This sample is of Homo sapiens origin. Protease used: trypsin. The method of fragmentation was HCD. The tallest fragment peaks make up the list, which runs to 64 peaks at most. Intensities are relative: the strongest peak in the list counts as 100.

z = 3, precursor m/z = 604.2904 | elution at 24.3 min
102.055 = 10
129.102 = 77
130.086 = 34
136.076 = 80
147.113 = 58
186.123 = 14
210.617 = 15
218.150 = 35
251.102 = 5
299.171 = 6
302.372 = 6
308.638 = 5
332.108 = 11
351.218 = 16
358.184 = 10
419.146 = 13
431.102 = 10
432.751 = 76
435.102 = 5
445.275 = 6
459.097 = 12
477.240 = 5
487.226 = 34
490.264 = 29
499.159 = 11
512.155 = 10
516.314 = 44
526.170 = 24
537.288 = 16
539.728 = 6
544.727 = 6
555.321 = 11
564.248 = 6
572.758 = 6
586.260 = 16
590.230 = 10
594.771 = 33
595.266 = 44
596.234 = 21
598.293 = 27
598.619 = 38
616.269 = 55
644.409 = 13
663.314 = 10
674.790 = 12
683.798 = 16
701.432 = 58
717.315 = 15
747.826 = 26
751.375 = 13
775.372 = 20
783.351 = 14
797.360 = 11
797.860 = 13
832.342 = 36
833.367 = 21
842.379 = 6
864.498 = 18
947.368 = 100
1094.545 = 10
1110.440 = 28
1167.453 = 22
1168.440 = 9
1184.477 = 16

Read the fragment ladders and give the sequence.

Neutral precursor mass: 1809.849 Da, from m/z 604.2904 at charge 3+.

The y ladder begins at 19.018 (water plus a proton) and is read from the C-terminus:
y1 147.113: +128.095 = K
y2 218.150: +71.037 = A
y4 445.275: +227.125 = a gap, perhaps A + R, or L/I + N, or Q + V
y5 516.314: +71.039 = A
y6 644.409: +128.095 = K
y7 701.432: +57.023 = G
y8 864.498: +163.066 = Y
y10 1094.545: +230.047 = maybe D + D
From the last y ion to the whole peptide (MH+): 716.31 = a gap, not read here

b ladder (N-terminus first), start = proton (1.007):
b 358.184: +357.177 = a gap, not read here
b 487.226: +129.042 = E
b 616.269: +129.043 = E
b 717.315: +101.046 = T
b 832.342: +115.027 = D
b 947.368: +115.026 = D
b 1110.440: +163.072 = Y
b 1167.453: +57.013 = G

Reading, N- to C-terminus: [gap 357.177]EETDDYGKA[gap 227.125]AK (unresolved stretches are given as masses).

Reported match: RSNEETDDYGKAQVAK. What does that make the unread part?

357.177 Da is RSN, whose residues add up to 357.176.
227.125 Da is QV, whose residues add up to 227.127.
Its calculated mass is 1809.849 Da, and the precursor gives 1809.849.

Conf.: 99%
Ions assigned: 947.368 = b(8) | 136.076 = imm(Y) | 129.102 = y(1)-H2O | 432.751 = y(8)²⁺ | 701.432 = y(7) | 147.113 = y(1) | 616.269 = b(5) | 516.314 = y(5) | 598.619 = prec-NH3³⁺ | 832.342 = b(7) | 218.150 = y(2) | 130.086 = y(1)-NH3 | 487.226 = b(4) | 490.264 = y(9)²⁺ | 1110.440 = b(9) | 747.826 = b(13)²⁺ | 1167.453 = b(10) | 864.498 = y(8) | 351.218 = y(7)²⁺ | 683.798 = b(12)²⁺ | 717.315 = b(6) | 186.123 = int GK | 644.409 = y(6) | 797.860 = b(14)²⁺ iso1 | 674.790 = b(12)-H2O²⁺ | 797.360 = b(14)²⁺ | 332.108 = int TDD | 102.055 = imm(E) | 358.184 = b(3) | 1094.545 = y(10) | 299.171 = int AQV | 445.275 = y(4) | 308.638 = b(5)²⁺